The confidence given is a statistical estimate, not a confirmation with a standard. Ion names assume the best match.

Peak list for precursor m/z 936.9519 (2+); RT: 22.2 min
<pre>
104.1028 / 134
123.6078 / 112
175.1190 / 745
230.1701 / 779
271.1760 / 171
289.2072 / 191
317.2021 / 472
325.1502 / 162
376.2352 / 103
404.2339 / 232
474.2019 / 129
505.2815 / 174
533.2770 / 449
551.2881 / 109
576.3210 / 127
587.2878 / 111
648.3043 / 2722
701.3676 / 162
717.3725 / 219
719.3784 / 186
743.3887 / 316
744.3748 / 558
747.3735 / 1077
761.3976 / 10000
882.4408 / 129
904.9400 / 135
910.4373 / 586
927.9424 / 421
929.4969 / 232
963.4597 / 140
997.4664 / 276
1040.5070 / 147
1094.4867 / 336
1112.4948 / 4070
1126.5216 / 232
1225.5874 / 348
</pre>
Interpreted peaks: 175.1190: y1 +R, 761.3976: y7, 963.4597: y9 +SD, 1126.5216: y10 +Y, 1225.5874: y11 +V, 317.2021: b1 +(tmt)-S, 404.2339: b2 +S, 533.2770: b3 +E, 648.3043: b4 +D, 747.3735: b5 +V, 910.4373: b6 +Y, 997.4664: b7 +S, 1112.4948: b8 +D, 271.1760: y2-NH3, 743.3887: y7-H2O, 744.3748: y7-NH3, 1094.4867: b8-H2O, 289.2072: a1, 376.2352: a2, 505.2815: a3, 719.3784: a5, 882.4408: a6, 927.9424: precursor-H2O 2+, 474.2019: int. PGSTM, 587.2878: int. PGSTML, 230.1701: cleaved tag
Shortlist:
  (tmt)-SSEDVYSDPGSTMLR (90%)
PTMs: a TMT 6/10/11-plex tag on the N-terminus; Calculated monoisotopic mass: 1871.8774 Da; Precursor mass error: +6.3 ppm; Matched intensity: 94%; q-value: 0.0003; Observed mass: 1871.889 Da

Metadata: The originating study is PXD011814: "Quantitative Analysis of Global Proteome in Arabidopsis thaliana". The sample analysed here came from Arabidopsis thaliana. Sample conditions: material: seedling. The proteins were cleaved with trypsin. How were the spectra acquired? On Q Exactive, using HCD.